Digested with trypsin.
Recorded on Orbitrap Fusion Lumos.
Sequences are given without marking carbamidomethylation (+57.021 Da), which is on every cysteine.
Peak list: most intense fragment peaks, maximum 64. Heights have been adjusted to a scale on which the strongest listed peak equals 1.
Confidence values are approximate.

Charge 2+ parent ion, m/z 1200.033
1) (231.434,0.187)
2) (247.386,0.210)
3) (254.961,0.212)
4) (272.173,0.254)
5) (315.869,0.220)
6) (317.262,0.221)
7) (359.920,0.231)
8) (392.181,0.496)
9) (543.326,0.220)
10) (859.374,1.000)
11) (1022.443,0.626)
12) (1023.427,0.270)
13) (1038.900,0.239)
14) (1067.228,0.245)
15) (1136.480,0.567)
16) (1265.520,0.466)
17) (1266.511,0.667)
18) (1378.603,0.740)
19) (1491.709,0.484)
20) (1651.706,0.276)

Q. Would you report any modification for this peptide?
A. None to report.

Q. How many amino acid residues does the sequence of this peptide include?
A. Its length is 19 residues.

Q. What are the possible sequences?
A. YLDINECILENYPECSNPR 99%

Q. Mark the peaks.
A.
| m/z | ion |
|---|---|
| 272.173 | y2 |
| 859.374 | y7 |
| 1022.443 | y8 |
| 1136.480 | y9 |
| 1265.520 | y10 |
| 1378.603 | y11 |
| 1491.709 | y12 |
| 1651.706 | y13 |
| 392.181 | b3 |

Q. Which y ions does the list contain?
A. y2, y7, y8, y9, y10, y11, y12 and y13.

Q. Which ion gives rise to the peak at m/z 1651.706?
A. It is y13 at m/z 1651.706: the last 13 residues (CILENYPECSNPR), charge 1+.